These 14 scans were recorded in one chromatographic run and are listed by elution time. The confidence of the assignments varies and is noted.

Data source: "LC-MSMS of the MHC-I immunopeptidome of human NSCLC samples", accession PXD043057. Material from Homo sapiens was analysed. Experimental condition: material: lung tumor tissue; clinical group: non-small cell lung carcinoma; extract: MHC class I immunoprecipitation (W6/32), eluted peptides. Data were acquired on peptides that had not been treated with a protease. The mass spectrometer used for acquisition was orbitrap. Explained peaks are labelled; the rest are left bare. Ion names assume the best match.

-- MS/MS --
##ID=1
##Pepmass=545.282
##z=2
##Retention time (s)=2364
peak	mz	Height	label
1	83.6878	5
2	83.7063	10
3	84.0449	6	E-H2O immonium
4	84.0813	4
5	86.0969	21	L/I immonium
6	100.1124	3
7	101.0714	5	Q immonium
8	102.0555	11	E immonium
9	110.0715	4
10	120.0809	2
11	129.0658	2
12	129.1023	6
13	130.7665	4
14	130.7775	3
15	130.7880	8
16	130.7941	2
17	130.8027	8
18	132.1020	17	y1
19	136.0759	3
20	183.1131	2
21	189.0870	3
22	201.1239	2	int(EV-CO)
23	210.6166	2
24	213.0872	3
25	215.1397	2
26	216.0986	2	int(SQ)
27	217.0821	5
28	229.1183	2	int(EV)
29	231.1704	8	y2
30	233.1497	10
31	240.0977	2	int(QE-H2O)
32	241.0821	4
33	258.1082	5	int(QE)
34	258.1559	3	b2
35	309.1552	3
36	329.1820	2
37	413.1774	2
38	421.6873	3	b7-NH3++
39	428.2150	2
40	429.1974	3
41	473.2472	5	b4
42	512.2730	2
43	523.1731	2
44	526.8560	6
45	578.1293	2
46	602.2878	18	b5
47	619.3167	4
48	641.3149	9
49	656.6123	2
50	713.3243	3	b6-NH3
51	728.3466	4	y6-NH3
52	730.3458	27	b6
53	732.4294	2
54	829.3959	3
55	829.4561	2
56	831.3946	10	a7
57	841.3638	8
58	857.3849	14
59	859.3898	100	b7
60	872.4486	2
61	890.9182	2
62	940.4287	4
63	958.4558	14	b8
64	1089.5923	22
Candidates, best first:
1) TRSQEQEVL (99%)

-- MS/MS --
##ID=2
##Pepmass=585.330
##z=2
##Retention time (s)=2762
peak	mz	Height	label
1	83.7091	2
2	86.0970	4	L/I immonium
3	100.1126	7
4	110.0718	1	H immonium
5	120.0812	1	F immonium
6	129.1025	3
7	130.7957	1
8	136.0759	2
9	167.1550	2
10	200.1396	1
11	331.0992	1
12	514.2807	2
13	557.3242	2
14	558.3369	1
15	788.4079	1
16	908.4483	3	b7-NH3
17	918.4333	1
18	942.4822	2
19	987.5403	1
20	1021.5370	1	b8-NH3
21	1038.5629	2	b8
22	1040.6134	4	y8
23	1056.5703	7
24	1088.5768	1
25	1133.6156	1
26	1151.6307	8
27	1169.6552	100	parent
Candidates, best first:
1) ERFRHAQLL (90%)

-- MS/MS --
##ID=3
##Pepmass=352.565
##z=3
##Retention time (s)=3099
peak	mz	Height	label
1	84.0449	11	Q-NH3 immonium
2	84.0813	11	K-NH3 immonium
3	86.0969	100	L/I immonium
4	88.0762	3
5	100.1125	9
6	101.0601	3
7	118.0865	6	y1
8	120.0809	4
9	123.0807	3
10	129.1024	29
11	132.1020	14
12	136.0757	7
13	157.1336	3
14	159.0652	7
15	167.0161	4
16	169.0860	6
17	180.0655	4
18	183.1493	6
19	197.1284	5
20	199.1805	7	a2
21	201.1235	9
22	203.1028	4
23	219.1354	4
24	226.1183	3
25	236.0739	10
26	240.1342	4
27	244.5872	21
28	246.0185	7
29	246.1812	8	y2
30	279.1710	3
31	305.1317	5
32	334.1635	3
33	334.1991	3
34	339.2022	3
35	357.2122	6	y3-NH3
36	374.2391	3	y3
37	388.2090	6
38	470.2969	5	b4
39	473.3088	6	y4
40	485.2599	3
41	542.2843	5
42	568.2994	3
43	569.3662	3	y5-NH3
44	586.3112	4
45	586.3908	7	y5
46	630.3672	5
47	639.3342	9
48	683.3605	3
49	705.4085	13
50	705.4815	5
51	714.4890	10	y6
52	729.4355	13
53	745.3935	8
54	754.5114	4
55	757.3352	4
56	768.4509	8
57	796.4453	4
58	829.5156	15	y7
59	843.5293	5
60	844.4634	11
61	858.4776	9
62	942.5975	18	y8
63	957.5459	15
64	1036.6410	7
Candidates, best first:
1) ILDKIVQKV (99%)

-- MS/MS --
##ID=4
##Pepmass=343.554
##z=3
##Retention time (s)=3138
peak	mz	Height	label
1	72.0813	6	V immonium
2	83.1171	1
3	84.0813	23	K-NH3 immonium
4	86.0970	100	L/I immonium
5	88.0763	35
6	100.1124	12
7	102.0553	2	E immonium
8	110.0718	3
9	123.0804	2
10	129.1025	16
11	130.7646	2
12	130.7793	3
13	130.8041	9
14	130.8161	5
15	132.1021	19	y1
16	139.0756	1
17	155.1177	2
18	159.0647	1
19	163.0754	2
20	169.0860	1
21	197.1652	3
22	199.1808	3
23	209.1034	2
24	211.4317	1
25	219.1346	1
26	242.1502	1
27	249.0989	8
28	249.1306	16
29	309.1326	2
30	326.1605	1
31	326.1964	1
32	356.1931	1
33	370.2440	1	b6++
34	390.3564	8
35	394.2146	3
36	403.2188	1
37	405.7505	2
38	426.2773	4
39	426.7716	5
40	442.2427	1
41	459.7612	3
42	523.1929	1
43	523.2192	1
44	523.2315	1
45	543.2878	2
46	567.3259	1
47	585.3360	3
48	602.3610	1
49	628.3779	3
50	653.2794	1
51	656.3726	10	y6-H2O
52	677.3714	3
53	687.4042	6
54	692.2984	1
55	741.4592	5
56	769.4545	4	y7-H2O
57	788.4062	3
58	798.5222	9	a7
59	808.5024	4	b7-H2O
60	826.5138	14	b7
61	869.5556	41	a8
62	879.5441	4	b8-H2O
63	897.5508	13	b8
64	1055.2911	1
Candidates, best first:
1) KLLERVSAI (90%)

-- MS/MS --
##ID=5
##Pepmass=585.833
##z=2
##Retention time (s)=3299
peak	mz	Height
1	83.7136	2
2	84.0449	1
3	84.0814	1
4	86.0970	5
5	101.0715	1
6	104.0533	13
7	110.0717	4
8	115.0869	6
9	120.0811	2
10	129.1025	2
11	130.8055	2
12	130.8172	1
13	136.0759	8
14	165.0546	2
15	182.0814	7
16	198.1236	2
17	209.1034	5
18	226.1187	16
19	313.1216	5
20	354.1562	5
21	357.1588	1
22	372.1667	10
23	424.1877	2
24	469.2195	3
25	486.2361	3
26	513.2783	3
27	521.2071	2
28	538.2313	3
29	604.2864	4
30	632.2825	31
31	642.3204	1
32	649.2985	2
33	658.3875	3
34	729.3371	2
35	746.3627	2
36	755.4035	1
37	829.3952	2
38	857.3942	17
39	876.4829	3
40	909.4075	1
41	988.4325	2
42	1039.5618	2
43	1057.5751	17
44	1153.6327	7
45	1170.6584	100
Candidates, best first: unidentified
Several fragments fit a peptide of similar m/z: HAYPYPQMY, 2+, precursor 585.26. Ions: y1 182.0814; b2 209.1034; y2 313.1216; b3 372.1667; b4 469.2195; y4 538.2313; b5 632.2825; b6 729.3371; b7 857.3942; b8 988.4325

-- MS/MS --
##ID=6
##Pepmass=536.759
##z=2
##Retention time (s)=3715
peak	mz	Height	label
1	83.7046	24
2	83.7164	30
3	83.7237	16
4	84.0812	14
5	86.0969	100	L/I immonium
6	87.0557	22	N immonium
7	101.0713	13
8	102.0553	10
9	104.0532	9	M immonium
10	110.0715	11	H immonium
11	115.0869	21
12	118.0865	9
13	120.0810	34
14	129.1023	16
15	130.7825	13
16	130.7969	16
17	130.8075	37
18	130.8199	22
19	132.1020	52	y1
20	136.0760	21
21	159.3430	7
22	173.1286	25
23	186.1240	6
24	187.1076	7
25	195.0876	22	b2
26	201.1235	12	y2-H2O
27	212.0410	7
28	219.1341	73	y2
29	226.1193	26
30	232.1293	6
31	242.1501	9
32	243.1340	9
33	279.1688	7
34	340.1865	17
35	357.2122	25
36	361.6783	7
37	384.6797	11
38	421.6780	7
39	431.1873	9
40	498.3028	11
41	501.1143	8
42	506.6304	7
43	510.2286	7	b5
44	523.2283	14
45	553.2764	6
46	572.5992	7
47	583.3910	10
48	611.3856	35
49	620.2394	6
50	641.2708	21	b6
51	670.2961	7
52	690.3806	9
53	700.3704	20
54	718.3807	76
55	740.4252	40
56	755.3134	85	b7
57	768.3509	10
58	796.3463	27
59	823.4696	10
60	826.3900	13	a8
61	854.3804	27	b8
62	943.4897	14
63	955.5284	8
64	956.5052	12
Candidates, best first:
1) GHLDSMNVSL (99%)

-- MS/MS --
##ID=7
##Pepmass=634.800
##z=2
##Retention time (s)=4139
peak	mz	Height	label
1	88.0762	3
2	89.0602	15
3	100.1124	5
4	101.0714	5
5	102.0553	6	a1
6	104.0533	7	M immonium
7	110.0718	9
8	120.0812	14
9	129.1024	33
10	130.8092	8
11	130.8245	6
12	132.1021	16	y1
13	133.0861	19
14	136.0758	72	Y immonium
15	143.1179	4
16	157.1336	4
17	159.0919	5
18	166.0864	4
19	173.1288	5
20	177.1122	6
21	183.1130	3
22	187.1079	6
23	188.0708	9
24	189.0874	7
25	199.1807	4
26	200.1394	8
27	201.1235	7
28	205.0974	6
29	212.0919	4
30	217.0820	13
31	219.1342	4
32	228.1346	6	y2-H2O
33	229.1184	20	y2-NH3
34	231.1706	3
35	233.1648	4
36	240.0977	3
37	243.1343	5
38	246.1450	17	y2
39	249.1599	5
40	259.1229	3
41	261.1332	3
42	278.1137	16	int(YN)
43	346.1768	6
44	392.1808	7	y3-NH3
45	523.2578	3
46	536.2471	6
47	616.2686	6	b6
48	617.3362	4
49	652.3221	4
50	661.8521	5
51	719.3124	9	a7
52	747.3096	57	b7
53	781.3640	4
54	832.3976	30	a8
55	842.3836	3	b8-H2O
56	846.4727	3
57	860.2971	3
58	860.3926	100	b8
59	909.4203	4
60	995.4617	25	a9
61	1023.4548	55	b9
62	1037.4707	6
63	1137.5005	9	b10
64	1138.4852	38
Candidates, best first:
1) ERDASGMLYNL (99%)

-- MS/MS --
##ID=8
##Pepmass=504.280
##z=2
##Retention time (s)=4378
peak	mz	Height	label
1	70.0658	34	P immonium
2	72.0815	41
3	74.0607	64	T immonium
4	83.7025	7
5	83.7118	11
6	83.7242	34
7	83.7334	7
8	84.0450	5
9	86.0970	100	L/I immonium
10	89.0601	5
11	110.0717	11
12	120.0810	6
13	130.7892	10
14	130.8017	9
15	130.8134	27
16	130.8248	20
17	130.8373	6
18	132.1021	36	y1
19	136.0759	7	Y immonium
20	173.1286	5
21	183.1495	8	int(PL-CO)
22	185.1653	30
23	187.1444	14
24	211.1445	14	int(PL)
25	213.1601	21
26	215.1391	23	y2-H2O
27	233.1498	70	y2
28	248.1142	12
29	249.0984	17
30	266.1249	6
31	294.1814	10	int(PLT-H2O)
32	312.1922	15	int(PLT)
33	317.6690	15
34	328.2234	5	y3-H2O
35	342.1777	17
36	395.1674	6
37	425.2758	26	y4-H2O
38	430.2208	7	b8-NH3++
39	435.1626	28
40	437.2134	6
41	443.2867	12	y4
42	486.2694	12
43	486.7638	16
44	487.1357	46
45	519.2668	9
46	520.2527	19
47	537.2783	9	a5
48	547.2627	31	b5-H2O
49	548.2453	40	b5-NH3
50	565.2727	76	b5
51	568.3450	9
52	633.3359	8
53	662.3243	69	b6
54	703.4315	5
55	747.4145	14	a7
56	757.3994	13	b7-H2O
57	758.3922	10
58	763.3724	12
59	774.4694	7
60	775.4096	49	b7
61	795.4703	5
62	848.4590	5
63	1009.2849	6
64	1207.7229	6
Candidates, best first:
1) RYSASPLTL (85%)
2) HLIPNEATI (10%)
The fragments do not clearly separate these candidates.

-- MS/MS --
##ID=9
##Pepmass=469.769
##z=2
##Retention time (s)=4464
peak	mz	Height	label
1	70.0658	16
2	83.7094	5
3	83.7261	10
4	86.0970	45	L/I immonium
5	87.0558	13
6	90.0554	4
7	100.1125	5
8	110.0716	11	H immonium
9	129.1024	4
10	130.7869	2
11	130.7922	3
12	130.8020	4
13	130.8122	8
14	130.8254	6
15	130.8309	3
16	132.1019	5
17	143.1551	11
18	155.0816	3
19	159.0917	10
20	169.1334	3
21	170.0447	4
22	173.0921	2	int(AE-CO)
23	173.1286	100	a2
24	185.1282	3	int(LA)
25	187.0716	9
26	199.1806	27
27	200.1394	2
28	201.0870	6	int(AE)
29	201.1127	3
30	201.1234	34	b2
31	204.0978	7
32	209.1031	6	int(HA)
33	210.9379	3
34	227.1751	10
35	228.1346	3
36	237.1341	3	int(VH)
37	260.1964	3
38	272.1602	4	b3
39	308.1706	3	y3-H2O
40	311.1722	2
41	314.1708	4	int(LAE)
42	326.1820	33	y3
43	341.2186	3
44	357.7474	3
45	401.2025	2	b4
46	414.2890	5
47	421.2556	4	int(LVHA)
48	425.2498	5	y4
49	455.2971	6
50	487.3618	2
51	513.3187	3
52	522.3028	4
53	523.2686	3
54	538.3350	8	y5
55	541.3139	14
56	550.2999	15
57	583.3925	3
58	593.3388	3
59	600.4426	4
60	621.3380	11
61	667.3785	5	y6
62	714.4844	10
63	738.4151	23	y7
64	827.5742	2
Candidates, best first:
1) SLAELVHAV (99%)

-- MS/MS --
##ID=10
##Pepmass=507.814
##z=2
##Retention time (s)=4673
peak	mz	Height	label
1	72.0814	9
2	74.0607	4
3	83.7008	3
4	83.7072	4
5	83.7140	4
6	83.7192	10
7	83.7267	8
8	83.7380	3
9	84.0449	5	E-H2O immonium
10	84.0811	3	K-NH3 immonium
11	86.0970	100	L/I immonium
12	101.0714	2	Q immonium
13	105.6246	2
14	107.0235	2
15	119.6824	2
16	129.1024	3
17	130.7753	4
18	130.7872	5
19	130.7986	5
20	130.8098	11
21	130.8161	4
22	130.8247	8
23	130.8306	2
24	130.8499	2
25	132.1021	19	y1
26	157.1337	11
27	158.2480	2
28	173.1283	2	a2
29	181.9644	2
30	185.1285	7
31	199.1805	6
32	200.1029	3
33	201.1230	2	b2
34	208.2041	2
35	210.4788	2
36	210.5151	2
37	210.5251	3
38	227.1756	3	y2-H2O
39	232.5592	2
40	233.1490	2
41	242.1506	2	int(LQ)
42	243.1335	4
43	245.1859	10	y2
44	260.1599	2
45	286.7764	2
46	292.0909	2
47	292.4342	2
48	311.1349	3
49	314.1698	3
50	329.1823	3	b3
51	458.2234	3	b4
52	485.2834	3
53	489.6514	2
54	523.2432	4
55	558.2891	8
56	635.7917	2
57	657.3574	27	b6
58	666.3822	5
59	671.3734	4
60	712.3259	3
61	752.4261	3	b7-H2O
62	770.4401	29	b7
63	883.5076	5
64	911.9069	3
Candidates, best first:
1) SLQEAKLLL (95%)

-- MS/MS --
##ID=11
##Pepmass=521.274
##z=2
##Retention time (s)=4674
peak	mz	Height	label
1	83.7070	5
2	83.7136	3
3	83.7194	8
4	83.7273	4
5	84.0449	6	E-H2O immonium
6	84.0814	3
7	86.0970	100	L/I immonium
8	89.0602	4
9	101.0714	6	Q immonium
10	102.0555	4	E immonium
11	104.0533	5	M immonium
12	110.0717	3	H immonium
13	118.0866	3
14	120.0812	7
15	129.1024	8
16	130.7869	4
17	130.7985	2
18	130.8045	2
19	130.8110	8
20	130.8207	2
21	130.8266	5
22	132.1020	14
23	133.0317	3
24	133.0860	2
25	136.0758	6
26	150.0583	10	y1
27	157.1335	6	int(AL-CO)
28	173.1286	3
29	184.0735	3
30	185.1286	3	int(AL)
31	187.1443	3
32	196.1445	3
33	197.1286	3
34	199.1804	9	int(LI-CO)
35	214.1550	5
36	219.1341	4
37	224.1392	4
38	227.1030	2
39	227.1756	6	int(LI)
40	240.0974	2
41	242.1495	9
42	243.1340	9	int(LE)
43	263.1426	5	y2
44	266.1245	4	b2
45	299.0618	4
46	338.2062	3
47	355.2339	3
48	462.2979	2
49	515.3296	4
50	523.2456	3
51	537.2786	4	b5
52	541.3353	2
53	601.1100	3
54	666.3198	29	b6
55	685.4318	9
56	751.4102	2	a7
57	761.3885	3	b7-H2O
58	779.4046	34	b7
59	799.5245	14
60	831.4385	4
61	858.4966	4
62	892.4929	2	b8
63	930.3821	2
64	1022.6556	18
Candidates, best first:
1) HQSALELIM (98%)

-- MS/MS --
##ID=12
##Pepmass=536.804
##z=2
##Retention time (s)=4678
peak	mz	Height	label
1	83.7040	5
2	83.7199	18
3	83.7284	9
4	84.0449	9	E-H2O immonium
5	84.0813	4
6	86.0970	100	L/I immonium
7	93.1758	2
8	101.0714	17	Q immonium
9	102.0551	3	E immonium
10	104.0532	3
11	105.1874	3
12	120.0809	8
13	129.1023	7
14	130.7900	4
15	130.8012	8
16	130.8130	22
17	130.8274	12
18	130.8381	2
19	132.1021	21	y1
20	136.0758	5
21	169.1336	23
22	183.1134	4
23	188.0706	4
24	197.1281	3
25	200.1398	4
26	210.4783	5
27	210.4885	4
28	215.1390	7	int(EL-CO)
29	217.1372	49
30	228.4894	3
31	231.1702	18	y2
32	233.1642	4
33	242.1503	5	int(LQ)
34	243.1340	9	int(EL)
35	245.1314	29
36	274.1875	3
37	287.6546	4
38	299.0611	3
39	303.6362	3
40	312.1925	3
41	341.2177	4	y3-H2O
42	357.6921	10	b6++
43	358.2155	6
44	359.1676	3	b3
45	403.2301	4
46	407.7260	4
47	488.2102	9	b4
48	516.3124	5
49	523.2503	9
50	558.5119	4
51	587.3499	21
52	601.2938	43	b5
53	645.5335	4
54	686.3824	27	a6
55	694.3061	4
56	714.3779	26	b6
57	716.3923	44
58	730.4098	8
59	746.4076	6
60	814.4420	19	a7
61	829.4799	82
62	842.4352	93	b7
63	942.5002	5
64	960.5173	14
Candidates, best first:
1) SRDELLQVL (99%)
Probable second peptide in the scan: IMLEALERV, 2+, precursor 537.31. Ions: b2 245.1314; y2 274.1875; b3 358.2155; y3 403.2301; y4 516.3124; y5 587.3499; y6 716.3923; y7 829.4799; y8 960.5173

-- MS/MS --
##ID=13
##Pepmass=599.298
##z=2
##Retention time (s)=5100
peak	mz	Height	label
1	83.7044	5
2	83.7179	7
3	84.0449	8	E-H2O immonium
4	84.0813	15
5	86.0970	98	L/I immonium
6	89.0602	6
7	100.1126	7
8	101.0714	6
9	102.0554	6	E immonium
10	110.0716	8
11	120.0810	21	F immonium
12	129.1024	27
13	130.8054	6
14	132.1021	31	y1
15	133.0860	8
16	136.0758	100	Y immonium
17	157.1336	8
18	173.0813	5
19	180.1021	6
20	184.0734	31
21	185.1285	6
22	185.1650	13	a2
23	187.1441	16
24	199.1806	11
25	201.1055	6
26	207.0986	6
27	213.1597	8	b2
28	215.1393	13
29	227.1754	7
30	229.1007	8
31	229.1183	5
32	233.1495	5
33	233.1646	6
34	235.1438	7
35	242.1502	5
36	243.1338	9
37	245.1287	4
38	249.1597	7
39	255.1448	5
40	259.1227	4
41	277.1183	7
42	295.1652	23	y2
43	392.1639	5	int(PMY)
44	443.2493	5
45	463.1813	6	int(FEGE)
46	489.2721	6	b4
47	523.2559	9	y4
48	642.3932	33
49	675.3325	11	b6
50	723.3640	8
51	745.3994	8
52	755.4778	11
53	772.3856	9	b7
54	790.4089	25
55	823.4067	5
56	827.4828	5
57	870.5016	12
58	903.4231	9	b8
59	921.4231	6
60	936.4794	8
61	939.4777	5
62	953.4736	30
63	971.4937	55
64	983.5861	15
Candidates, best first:
1) VIFEGEPMYL (99%)

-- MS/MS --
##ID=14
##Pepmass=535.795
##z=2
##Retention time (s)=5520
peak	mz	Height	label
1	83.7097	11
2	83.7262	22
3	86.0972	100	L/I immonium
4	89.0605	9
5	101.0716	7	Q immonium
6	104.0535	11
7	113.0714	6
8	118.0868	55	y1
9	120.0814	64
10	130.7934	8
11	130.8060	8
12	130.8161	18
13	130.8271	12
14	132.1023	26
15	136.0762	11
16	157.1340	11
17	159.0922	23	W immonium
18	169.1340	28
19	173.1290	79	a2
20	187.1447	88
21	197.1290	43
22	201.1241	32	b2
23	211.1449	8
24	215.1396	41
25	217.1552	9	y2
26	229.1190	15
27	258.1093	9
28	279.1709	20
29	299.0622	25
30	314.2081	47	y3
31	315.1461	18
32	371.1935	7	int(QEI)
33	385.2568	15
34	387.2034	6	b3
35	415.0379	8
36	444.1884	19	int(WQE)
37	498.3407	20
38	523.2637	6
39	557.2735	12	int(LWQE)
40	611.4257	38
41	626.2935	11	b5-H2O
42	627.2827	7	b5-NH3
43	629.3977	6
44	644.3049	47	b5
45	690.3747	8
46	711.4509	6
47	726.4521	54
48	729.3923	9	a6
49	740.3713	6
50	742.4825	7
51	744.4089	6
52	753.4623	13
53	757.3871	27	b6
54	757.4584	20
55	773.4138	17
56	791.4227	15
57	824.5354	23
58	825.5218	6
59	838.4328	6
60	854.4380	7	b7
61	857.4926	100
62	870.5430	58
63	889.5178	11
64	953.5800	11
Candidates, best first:
1) SLWQEIPVV (99%)
Probable second peptide in the scan: SIIQRLLEV, 2+, precursor 535.83. Ions: y5 629.3977; b6 711.4509; y6 757.4584; b7 824.5354; y7 870.5430; b8 953.5800